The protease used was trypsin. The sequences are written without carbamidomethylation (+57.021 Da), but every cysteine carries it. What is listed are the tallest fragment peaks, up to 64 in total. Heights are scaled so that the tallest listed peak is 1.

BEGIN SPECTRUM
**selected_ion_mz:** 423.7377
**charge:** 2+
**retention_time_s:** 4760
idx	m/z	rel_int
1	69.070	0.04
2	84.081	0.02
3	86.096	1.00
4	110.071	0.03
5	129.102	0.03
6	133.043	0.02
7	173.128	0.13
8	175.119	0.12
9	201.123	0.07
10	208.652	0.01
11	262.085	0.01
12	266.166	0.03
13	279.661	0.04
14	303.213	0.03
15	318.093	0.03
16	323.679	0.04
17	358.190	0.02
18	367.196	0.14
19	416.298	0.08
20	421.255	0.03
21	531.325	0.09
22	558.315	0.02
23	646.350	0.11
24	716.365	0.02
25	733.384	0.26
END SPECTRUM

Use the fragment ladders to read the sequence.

The neutral mass is 845.461 Da for the 2+ precursor at m/z 423.7377.

y ions read from the C-terminal end; the starting point is water plus a proton (19.018):
y1 175.119: +156.101 = R
y2 303.213: +128.094 = K
y3 416.298: +113.085 = L/I
y4 531.325: +115.027 = D
y5 646.350: +115.025 = D
y6 733.384: +87.034 = S
The gap from the last y ion to the whole peptide (MH+) is 113.08, which corresponds to L/I

Spectrum assigned to ISDDIKR (calc. 845.461 Da). The ladders do not distinguish L from I.

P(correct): 0.99
Peak labels: 86.096 imm L/I, 733.384 y6+, 367.196 y6++, 173.128 a2+, 175.119 y1+, 646.350 y5+, 531.325 y4+, 416.298 y3+, 201.123 b2+, 323.679 y5++, 303.213 y2+, 266.166 y4++, 318.093 int SDD, 84.081 imm K-NH3, 358.190 y6-H2O++